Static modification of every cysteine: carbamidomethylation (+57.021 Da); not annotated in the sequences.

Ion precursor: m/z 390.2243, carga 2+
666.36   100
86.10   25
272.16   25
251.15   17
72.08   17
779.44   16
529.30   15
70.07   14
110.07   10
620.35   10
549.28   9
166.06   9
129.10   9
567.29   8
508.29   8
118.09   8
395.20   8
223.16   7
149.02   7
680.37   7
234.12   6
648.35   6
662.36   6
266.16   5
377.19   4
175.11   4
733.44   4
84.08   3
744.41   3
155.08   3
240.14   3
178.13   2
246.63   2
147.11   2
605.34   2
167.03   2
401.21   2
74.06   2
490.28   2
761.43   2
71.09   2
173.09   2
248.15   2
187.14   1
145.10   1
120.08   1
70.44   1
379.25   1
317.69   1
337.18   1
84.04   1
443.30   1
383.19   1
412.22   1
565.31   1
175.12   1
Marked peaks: y1 +V = 118.09, y2 +G = 175.11, y3 +P = 272.16, y4 +E = 401.21, y5 +K = 529.30, y6 +H = 666.36, b2 +LH = 251.15, b3 +K = 379.25, b4 +E = 508.29, b5 +P = 605.34, b6 +G = 662.36, y4-H2O = 383.19, y6-H2O = 648.35, b4-H2O = 490.28, a2 = 223.16, p = 779.44, int. PG = 155.08, int. HK = 266.16, int. HKE-H2O = 377.19, int. HKE = 395.20, int. KEPG = 412.22, imm(P) = 70.07, imm(V) = 72.08, imm(E-H2O) = 84.04, imm(K-NH3) = 84.08, imm(L/I) = 86.10, imm(H) = 110.07
Candidate: LHKEPGV
ID confidence: high
Calculated mass: 778.4337 Da
Share of listed intensity explained: 75%
Order not shown by the fragments: none

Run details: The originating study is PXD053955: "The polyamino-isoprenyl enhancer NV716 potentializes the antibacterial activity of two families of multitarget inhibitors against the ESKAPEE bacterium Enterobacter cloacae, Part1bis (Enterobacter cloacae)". Organism: Enterobacter cloacae. Digested with trypsin. MS used: Q Exactive Plus. Peaks come from MaxQuant's processed lists, in which most multiply charged fragments are given as 1+.